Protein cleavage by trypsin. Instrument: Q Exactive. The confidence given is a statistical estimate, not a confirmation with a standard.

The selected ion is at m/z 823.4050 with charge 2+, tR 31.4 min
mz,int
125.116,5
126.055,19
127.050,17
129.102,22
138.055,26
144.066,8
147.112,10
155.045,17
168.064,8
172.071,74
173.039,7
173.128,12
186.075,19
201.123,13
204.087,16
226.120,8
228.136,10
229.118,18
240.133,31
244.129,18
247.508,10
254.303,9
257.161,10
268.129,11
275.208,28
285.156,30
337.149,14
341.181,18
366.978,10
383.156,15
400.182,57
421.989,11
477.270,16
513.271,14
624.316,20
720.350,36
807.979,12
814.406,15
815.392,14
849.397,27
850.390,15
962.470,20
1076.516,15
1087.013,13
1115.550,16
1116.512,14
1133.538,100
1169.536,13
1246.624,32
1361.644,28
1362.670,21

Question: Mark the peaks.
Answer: 129.102 y1-H2O | 147.112 y1 | 155.045 b2-NH3 | 172.071 b2 | 201.123 internal LD-CO | 228.136 internal NL | 229.118 internal LD | 244.129 internal DK | 257.161 a3 | 268.129 b3-NH3 | 275.208 y2 | 285.156 b3 | 383.156 b4-NH3 | 400.182 b4 | 477.270 y4 | 513.271 b5 | 720.350 y6 | 814.406 precursor-H2O++ | 849.397 y7 | 962.470 y8 | 1076.516 y9 | 1115.550 y10-H2O | 1116.512 y10-NH3 | 1133.538 y10 | 1169.536 b11 | 1246.624 y11 | 1361.644 y12

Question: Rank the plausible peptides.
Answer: GNLDLGNLENESDKK 0.99

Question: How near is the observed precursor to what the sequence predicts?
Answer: We calculate m/z 823.4050, so the error is 0.0 ppm.

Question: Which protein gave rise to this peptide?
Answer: Heat shock protein 83 (LOC103514323, A0A1S3D9T9), residues 504 to 518.

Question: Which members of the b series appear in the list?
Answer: b2, b3, b4, b5 and b11.